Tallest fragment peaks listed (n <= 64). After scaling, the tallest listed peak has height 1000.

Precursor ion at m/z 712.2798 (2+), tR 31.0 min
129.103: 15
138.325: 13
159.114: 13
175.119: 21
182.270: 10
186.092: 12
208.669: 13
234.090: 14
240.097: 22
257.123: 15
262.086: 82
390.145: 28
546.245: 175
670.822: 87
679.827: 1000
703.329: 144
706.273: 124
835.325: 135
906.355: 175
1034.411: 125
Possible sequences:
  TC[+57.0215]QQAEC[+57.0215]PGGC[+57.0215]R | 99%
Mods: carbamidomethylation on C2, carbamidomethylation on C7 and carbamidomethylation on C11 | Molecular formula: C52H86N20O21S3 | Matched intensity: 40% | Source protein: Wnt inhibitory factor 1 (WIF1, Q9Y5W5) | Location: 176-187
Ions assigned:
129.103: 15 unassigned
138.325: 13 unassigned
159.114: 13 unassigned
175.119: 21 y1+
182.270: 10 unassigned
186.092: 12 unassigned
208.669: 13 unassigned
234.090: 14 a2+
240.097: 22 unassigned
257.123: 15 unassigned
262.086: 82 b2+
390.145: 28 b3+
546.245: 175 y5+
670.822: 87 unassigned
679.827: 1000 unassigned
703.329: 144 unassigned
706.273: 124 y6+
835.325: 135 y7+
906.355: 175 y8+
1034.411: 125 y9+

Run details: Organism(s): Homo sapiens. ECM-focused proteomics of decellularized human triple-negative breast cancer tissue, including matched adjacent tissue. Decellularized tissue solubilised in 8 M urea, reduced and alkylated, PNGase F, LysC and trypsin digestion, C18 desalting, label-free Q Exactive Plus with Ultimate 3000 LC. The proteins were cleaved with trypsin.